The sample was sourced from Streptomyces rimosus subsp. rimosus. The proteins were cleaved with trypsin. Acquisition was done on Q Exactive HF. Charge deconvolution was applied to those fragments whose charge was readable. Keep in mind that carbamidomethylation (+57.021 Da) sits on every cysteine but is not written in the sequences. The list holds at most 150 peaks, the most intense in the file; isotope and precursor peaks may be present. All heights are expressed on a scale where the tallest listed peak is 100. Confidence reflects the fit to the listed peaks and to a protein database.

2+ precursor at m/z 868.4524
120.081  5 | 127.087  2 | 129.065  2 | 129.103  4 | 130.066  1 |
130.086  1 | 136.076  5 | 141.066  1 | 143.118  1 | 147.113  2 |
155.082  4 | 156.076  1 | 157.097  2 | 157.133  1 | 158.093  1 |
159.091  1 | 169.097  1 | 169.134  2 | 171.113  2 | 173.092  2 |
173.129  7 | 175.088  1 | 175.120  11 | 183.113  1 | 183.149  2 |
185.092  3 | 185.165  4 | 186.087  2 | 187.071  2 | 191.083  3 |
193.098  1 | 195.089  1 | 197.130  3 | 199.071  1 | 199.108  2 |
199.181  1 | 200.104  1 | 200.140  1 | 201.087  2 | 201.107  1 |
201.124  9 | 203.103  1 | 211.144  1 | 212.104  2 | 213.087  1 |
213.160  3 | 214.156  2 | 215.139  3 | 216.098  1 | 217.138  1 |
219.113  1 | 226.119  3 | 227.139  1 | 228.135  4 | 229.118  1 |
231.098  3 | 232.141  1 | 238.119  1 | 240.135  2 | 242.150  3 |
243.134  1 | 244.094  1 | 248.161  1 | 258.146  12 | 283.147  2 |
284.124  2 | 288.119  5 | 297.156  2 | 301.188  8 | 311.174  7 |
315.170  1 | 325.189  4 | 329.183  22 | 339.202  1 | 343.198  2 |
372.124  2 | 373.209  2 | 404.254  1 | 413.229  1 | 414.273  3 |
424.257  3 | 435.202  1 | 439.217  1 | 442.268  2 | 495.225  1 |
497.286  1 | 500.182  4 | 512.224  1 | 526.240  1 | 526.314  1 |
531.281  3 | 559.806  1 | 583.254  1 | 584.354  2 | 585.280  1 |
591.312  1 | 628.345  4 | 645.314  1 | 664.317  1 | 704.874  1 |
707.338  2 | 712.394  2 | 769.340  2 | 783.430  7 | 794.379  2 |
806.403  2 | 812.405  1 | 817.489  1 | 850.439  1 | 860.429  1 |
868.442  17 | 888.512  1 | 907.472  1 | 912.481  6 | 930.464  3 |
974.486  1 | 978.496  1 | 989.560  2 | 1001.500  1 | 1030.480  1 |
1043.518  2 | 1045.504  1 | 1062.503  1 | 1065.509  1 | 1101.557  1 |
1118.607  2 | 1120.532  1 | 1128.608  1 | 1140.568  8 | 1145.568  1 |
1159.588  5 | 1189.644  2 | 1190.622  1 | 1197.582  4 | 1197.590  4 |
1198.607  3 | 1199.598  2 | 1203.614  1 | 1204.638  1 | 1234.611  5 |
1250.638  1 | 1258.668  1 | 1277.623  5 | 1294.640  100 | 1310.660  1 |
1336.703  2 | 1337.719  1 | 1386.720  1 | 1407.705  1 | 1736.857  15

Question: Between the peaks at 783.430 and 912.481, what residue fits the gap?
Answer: The gap comes to 129.051. The residue that fits is glutamate (E), residue mass 129.043.

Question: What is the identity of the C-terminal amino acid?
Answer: Arginine, symbol R.

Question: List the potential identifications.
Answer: TVGAIPGPMEAWLTHR (99%)

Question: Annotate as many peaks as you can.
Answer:
- 1294.640: y11
- 329.183: b4
- 258.146: b3
- 175.120: y1
- 201.124: b2
- 1140.568: y9
- 301.188: a4
- 311.174: b4-H2O
- 173.129: a2
- 783.430: y6
- 912.481: y7
- 1277.623: y11-NH3
- 228.135: int. VGA
- 1197.582: y10
- 155.082: int. PG
- 129.103: int. VG-CO
- 197.130: int. LT-H2O
- 242.150: int. GAI
- 215.139: int. LT
- 424.257: b5-H2O
- 414.273: a5
- 157.097: int. VG
- 183.149: int. IP-CO
- 442.268: b5
- 1043.518: y8
- 240.135: b3-H2O
- 201.087: int. EA
- 129.065: int. GA
- 712.394: y5
- 173.092: int. EA-CO
- 127.087: int. PG-CO
- 211.144: int. IP
- 158.093: y1-NH3
- 339.202: int. GAIP
- 159.091: W immonium
- 413.229: y3
- 526.314: y4
- 183.113: b2-H2O
- 583.254: int. PGPMEA